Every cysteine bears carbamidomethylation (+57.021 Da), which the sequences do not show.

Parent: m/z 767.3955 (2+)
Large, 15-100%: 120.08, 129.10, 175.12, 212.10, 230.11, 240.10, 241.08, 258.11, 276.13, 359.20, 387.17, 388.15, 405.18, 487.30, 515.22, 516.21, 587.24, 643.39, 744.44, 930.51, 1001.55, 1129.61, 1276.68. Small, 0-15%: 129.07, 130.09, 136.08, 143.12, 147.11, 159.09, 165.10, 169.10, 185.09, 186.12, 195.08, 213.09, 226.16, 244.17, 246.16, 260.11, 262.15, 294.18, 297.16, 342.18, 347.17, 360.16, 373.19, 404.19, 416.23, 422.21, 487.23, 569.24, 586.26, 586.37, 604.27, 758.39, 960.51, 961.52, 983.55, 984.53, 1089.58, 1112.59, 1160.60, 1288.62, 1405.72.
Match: QEFQAWTGVKPSR
Certainty: high, 99%
PTMs: none
Molecular formula: C69H104N20O20
Error: +1.9 ppm
Explained intensity: 82%
Bonds covered: 12 of 12
Order not fixed by the main ion series: none
Annotation: 120.08 immonium F, 159.09 immonium W, 175.12 y1, 185.09 internal-PS, 226.16 internal-KP, 230.11 a2, 240.10 b2-H2O, 241.08 b2-NH3, 258.11 b2, 262.15 y2, 276.13 internal-FQ, 342.18 y3-NH3, 347.17 internal-FQA, 359.20 y3, 387.17 b3-H2O, 388.15 b3-NH3, 405.18 b3, 487.23 internal-QAWT, 487.30 y4, 515.22 b4-H2O, 516.21 b4-NH3, 586.26 b5-H2O, 586.37 y5, 587.24 b5-NH3, 604.27 b5, 643.39 y6, 744.44 y7, 758.39 prec-H2O++, 930.51 y8, 983.55 y9-H2O, 984.53 y9-NH3, 1001.55 y9, 1112.59 y10-NH3, 1129.61 y10, 1276.68 y11, 1405.72 y12

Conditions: Species: Homo sapiens. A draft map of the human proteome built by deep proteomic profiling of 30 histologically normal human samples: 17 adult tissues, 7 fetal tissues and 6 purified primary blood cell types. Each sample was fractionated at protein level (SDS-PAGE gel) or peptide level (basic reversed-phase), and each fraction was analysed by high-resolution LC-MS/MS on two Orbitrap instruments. The sample: clinical group: histologically normal; time: adult; material: frontal cortex; extract: SDS-PAGE gel protein fractionation; method: gel fractionation, LTQ Orbitrap Elite; fraction: 21. Protease used: trypsin. Method used for fragmentation: HCD.